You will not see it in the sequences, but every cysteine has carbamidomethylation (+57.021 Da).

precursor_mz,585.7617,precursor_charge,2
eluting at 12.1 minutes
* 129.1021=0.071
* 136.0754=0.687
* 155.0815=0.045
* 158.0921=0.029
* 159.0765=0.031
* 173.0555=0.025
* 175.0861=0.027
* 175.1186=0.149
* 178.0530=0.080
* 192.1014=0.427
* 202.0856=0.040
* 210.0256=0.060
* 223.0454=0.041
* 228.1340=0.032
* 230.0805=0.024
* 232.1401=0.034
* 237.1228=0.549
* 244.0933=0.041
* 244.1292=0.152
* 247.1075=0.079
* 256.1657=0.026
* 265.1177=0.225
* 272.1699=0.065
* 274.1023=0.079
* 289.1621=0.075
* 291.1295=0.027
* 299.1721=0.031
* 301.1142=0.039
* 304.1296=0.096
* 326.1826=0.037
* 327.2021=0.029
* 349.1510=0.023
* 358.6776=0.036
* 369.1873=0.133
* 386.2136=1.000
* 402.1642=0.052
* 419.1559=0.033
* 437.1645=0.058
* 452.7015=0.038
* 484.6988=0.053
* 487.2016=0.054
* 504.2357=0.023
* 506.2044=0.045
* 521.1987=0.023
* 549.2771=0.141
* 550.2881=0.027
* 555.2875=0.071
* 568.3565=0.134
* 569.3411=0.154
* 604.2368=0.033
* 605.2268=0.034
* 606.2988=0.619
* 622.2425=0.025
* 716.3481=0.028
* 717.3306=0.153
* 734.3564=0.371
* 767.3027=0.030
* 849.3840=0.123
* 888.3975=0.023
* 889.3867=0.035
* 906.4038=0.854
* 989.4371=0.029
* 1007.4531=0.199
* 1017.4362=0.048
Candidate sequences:
#1 YTGDQGYPGGR (99%)
Chemical formula: C50H71N15O18
Monoisotopic mass: 1169.5102 Da
Mass error: -1.1 ppm
Explained intensity: 76%
Bonds covered: 10 of 10
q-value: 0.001
Observed mass: 1169.509 Da
Marked peaks:
* 129.1021=0.071 <unknown>
* 136.0754=0.687 <immonium Y>
* 155.0815=0.045 <internal PG>
* 158.0921=0.029 <y1-NH3>
* 159.0765=0.031 <internal TG>
* 173.0555=0.025 <internal GD>
* 175.0861=0.027 <unknown>
* 175.1186=0.149 <y1>
* 178.0530=0.080 <unknown>
* 192.1014=0.427 <unknown>
* 202.0856=0.040 <unknown>
* 210.0256=0.060 <unknown>
* 223.0454=0.041 <unknown>
* 228.1340=0.032 <unknown>
* 230.0805=0.024 <unknown>
* 232.1401=0.034 <y2>
* 237.1228=0.549 <a2>
* 244.0933=0.041 <internal DQ>
* 244.1292=0.152 <unknown>
* 247.1075=0.079 <b2-H2O>
* 256.1657=0.026 <unknown>
* 265.1177=0.225 <b2>
* 272.1699=0.065 <unknown>
* 274.1023=0.079 <internal TGD>
* 289.1621=0.075 <y3>
* 291.1295=0.027 <unknown>
* 299.1721=0.031 <unknown>
* 301.1142=0.039 <internal GDQ>
* 304.1296=0.096 <b3-H2O>
* 326.1826=0.037 <unknown>
* 327.2021=0.029 <unknown>
* 349.1510=0.023 <internal QGY>
* 358.6776=0.036 <unknown>
* 369.1873=0.133 <y4-NH3>
* 386.2136=1.000 <y4>
* 402.1642=0.052 <internal TGDQ>
* 419.1559=0.033 <b4-H2O>
* 437.1645=0.058 <b4>
* 452.7015=0.038 <unknown>
* 484.6988=0.053 <unknown>
* 487.2016=0.054 <unknown>
* 504.2357=0.023 <unknown>
* 506.2044=0.045 <unknown>
* 521.1987=0.023 <unknown>
* 549.2771=0.141 <y5>
* 550.2881=0.027 <unknown>
* 555.2875=0.071 <unknown>
* 568.3565=0.134 <unknown>
* 569.3411=0.154 <unknown>
* 604.2368=0.033 <b6-H2O>
* 605.2268=0.034 <unknown>
* 606.2988=0.619 <y6>
* 622.2425=0.025 <b6>
* 716.3481=0.028 <unknown>
* 717.3306=0.153 <y7-NH3>
* 734.3564=0.371 <y7>
* 767.3027=0.030 <b7-H2O>
* 849.3840=0.123 <y8>
* 888.3975=0.023 <y9-H2O>
* 889.3867=0.035 <y9-NH3>
* 906.4038=0.854 <y9>
* 989.4371=0.029 <y10-H2O>
* 1007.4531=0.199 <y10>
* 1017.4362=0.048 <unknown>

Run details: The analysed material came from Arabidopsis thaliana. Experimental condition: strain: Col-0; genotype: wild type; material: thylakoid grana fraction. The sample was digested using trypsin. How were the spectra acquired? On Q Exactive, using HCD.